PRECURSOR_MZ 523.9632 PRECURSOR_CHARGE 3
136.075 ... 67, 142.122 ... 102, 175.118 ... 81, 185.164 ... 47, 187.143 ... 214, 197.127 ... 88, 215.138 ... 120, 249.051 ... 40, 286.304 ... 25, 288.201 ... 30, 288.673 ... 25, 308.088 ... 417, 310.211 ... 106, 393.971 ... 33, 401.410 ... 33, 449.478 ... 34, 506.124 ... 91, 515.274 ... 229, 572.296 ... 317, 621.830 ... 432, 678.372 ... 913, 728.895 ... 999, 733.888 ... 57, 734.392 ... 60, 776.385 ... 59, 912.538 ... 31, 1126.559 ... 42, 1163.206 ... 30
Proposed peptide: ITLVNPRPEFVER
How sure: very high, 99%
Mods: none | Formula: C71H116N20O20 | Monoisotopic mass: 1568.8675 Da | Explained intensity: 76% | Source protein: FAD-dependent pyridine nucleotide-disulfide oxidoreductase (MSMEI_5293, I7FK86) | Species: Mycolicibacterium smegmatis | Measured neutral mass: 1568.868 Da | Residues the ladder does not order: P6-R7, P8-E12
Peaks accounted for: 175.118 = y_1; 187.143 = a_2; 197.127 = b_2-H2O; 215.138 = b_2; 310.211 = b_3-H2O; 515.274 = y_8 2+; 572.296 = y_9 2+; 621.830 = y_10 2+; 678.372 = y_11 2+; 728.895 = y_12 2+; 776.385 = y_6; 1126.559 = y_9-NH3

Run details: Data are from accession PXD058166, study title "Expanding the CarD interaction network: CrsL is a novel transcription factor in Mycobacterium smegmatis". The sample is from Mycolicibacterium smegmatis. Conditions of this sample: material: cells; genotype: CarD-FLAG; treatment: anhydrotetracycline induction; dose: 1 ng/mL anhydrotetracycline; time: stationary phase (24 h); medium: Middlebrook 7H9 with 0.2% glycerol and 0.05% Tween 80; extract: anti-FLAG immunoprecipitation eluate. For digestion, trypsin was used. The mass spectrometer used was Orbitrap Fusion Lumos, with HCD as the fragmentation method.